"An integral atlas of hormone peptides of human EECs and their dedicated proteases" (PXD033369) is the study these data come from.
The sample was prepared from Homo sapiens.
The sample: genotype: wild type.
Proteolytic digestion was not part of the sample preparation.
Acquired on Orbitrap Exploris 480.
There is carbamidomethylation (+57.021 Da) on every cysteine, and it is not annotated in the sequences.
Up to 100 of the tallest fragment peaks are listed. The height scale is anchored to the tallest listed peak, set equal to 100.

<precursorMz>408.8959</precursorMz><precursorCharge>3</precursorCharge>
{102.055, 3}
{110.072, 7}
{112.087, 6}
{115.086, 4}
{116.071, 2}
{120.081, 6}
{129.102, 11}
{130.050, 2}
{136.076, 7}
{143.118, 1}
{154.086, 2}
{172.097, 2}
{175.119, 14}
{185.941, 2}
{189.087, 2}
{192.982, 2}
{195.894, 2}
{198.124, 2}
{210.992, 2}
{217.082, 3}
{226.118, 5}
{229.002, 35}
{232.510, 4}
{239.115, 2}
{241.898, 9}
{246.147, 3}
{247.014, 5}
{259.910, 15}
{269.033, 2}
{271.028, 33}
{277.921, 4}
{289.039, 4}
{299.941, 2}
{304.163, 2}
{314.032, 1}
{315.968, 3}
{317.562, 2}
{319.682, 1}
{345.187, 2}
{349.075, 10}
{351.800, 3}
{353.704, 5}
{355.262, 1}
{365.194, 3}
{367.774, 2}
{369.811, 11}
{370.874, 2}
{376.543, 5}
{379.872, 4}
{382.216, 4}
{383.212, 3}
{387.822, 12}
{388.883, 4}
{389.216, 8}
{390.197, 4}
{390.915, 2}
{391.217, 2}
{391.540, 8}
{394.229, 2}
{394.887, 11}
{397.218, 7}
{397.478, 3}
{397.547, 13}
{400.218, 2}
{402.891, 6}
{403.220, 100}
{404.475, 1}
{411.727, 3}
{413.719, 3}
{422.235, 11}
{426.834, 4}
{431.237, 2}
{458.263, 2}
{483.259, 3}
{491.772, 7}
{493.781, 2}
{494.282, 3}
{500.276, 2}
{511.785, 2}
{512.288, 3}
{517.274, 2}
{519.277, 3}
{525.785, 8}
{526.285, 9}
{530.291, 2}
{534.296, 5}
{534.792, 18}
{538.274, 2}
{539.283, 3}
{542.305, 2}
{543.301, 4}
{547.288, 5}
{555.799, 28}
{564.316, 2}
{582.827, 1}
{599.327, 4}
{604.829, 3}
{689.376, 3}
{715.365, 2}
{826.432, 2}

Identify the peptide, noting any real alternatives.
PQRHFRVER
Estimated probability: 0.99

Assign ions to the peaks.
| m/z | ion |
|---|---|
| 403.22 | p-NH3^3+ |
| 555.80 | y8-NH3^2+ |
| 175.12 | y1 |
| 422.24 | y6^2+ |
| 526.29 | b8^2+ M+1 |
| 525.79 | b8^2+ |
| 491.77 | y7-NH3^2+ |
| 110.07 | immonium H |
| 112.09 | immonium R-NH3 |
| 120.08 | immonium F |
| 402.89 | p-H2O^3+ |
| 376.54 | y8^3+ |
| 353.70 | y5^2+ |
| 226.12 | b2 |
| 382.22 | b3 |
| 411.73 | b6^2+ |
| 689.38 | y5-NH3 |
| 102.06 | immonium E |
| 365.19 | b3-NH3 |
| 519.28 | b4 |
| 413.72 | y6-NH3^2+ |
| 564.32 | y8^2+ |
| 517.27 | b8-NH3^2+ |
| 542.31 | y4-NH3 |
| 345.19 | y5-NH3^2+ |
| 826.43 | y6-NH3 |
| 304.16 | y2 |
| 198.12 | a2 |
| 500.28 | y7^2+ |